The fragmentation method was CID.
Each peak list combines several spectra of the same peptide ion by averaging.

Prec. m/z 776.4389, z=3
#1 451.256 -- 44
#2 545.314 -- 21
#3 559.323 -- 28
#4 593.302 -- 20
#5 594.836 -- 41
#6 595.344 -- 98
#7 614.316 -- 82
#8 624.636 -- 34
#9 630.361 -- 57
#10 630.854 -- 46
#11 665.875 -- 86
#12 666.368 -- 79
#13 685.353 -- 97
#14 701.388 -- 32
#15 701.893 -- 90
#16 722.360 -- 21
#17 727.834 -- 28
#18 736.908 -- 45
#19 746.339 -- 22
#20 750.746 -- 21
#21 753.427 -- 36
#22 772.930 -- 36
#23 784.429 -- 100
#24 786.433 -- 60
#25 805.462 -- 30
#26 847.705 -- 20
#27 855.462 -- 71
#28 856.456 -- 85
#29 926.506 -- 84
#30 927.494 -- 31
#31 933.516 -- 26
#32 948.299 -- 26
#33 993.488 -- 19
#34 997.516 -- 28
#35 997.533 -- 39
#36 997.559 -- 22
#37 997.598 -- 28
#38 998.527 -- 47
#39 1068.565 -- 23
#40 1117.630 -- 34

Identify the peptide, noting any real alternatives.
VWVLHGLALGAAAAAAAVAYLYR
Conf.: 99%

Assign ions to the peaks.
y3 451.26
b11(2+) 559.32
b12(2+) 594.84
y4 614.32
b13(2+) 630.36
b13(2+) isotope 630.85
b14(2+) 665.88
b14(2+) isotope 666.37
y5 685.35
b15(2+) 701.39
b16(2+) 736.91
y6 784.43
b7 805.46
y7 855.46
y8 926.51
y9 997.56
y10 1068.57
b11 1117.63